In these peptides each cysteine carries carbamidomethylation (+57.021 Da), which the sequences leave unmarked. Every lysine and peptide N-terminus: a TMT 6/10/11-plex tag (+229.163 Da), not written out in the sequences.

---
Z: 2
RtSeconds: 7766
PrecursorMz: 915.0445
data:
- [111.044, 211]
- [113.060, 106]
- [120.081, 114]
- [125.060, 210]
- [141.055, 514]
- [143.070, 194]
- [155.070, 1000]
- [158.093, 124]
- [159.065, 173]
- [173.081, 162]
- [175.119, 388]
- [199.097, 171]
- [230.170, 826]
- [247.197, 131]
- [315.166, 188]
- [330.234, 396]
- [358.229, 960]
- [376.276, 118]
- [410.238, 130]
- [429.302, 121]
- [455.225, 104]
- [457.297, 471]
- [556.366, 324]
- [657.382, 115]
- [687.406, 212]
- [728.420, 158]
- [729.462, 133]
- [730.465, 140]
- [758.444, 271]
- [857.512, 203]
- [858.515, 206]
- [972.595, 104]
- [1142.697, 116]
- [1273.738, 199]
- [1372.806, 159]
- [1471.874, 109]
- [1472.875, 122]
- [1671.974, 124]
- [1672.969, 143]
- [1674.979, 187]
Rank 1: none found

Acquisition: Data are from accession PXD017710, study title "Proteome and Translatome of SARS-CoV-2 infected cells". Taxonomy: Homo sapiens. Experimental condition: run type: fraction series; material: cells; fraction: 8. Cleaved with trypsin. MS2 spectra: HCD, acquired on Q Exactive HF.